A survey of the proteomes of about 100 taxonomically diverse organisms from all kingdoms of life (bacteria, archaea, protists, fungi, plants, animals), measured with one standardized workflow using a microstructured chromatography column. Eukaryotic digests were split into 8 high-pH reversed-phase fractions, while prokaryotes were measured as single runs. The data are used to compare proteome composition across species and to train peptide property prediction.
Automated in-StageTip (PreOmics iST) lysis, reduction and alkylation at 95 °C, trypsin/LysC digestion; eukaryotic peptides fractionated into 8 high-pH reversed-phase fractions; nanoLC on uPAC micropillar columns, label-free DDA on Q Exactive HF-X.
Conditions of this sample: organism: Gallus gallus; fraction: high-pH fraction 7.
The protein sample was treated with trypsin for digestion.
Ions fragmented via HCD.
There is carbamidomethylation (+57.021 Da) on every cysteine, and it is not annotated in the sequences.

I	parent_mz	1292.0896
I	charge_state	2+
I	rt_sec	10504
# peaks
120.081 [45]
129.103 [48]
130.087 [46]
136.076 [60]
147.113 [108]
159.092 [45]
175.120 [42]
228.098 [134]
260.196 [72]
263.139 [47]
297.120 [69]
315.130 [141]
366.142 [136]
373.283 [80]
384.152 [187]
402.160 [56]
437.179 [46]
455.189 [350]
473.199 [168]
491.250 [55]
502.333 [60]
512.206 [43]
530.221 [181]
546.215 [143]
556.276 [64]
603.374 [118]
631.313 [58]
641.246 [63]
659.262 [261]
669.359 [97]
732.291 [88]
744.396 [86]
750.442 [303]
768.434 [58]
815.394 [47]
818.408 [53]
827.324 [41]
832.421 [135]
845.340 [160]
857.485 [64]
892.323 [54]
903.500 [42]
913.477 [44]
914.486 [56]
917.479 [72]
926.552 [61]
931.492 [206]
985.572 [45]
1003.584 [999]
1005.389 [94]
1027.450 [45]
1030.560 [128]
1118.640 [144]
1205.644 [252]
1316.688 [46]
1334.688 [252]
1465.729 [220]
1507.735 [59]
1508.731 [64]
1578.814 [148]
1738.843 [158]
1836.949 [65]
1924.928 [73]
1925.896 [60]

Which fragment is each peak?
147.11 -> y1, 260.20 -> y2, 373.28 -> y3, 603.37 -> y5, 750.44 -> y6, 1003.58 -> y9, 1205.64 -> y11, 1334.69 -> y12, 1465.73 -> y13, 1578.81 -> y14, 1738.84 -> y15, 1924.93 -> y16, 228.10 -> b3, 315.13 -> b4, 402.16 -> b5, 473.20 -> b6, 530.22 -> b7, 659.26 -> b8, 845.34 -> b9, 129.10 -> y1-H2O, 130.09 -> y1-NH3, 985.57 -> y9-H2O, 1316.69 -> y12-H2O, 297.12 -> b4-H2O, 384.15 -> b5-H2O, 455.19 -> b6-H2O, 512.21 -> b7-H2O, 641.25 -> b8-H2O, 827.32 -> b9-H2O, 491.25 -> internal FTEL, 631.31 -> internal PGVFTE, 120.08 -> F immonium, 159.09 -> W immonium

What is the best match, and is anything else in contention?
[+42.0106]-AGGSSAGEWCLMESDPGVFTELIK - secure